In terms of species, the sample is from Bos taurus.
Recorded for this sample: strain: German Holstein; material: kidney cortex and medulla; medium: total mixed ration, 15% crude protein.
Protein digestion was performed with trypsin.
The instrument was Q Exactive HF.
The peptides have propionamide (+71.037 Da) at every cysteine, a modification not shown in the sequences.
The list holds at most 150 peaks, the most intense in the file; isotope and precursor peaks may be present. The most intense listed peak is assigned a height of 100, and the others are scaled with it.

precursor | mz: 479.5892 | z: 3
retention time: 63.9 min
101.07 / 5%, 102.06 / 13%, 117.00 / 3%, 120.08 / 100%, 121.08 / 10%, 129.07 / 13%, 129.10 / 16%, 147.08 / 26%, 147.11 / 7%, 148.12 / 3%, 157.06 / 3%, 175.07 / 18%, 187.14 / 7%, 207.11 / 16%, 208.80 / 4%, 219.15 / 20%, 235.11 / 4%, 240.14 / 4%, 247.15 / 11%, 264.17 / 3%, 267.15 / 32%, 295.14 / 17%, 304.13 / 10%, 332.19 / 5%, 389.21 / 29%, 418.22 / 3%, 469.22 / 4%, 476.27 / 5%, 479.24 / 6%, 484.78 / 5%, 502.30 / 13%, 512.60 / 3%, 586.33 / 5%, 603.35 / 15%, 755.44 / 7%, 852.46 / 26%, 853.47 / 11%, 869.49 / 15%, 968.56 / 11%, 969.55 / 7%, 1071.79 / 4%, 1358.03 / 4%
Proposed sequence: unknown
Neutral mass: 1435.746 Da